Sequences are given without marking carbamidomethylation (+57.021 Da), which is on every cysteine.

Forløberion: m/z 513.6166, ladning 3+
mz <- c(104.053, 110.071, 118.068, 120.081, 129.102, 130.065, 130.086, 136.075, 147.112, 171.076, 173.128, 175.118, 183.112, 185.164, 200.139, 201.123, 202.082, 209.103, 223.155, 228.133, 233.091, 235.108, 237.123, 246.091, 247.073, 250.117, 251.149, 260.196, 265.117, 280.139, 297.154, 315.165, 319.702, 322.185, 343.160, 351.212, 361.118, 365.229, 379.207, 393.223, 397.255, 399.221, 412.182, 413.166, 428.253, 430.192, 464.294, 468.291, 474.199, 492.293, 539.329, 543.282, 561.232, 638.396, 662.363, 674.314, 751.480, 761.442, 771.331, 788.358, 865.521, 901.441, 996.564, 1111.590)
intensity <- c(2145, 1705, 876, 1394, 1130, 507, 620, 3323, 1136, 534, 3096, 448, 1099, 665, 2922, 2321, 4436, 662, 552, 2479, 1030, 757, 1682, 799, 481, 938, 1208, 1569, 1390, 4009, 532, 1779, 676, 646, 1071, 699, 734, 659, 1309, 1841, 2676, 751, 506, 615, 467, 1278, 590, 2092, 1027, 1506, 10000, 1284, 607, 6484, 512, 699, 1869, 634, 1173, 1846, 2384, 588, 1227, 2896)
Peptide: ISNLDMNLVAAHIK [99%]
Formula: C67H115N19O20S
Theoretical neutral mass: 1537.8286 Da
Bond coverage: 12 of 13
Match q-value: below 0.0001
Precursor neutral mass: 1537.828 Da
Peak identities:
ion	m/z
Imm-M	104.05
Imm-H	110.07
y1-H2O	129.10
y1-NH3	130.09
y1	147.11
a2	173.13
b2-H2O	183.11
internal NL-CO	200.14
b2	201.12
internal SN	202.08
internal AH	209.10
internal HI-CO	223.16
internal NL	228.13
internal MN	246.09
internal DM	247.07
internal HI	251.15
y2	260.20
internal AAH	280.14
b3-H2O	297.15
b3	315.17
y6(2+)	319.70
internal AHI	322.19
internal NLD	343.16
internal DMN	361.12
internal VAAH	379.21
internal AAHI	393.22
y3	397.26
b4	428.25
internal SNLD	430.19
y4	468.29
internal NLDM	474.20
y5	539.33
y6	638.40
b6	674.31
y7	751.48
b7-NH3	771.33
b7	788.36
y8	865.52
b8	901.44
y9	996.56
y10	1111.59

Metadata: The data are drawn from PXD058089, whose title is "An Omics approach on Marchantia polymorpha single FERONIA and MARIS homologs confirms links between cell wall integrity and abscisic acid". Sample organism: Marchantia polymorpha. Experimental condition: run type: fraction series; material: thallus with rhizoids; pooled conditions: Tak-1, Tak-2, Mpfer-1, Mpmri-1; extract: strong cation exchange fractionation; fraction: SCX fraction 8. The protein sample was treated with trypsin for digestion. Acquisition: HCD on Q Exactive Plus.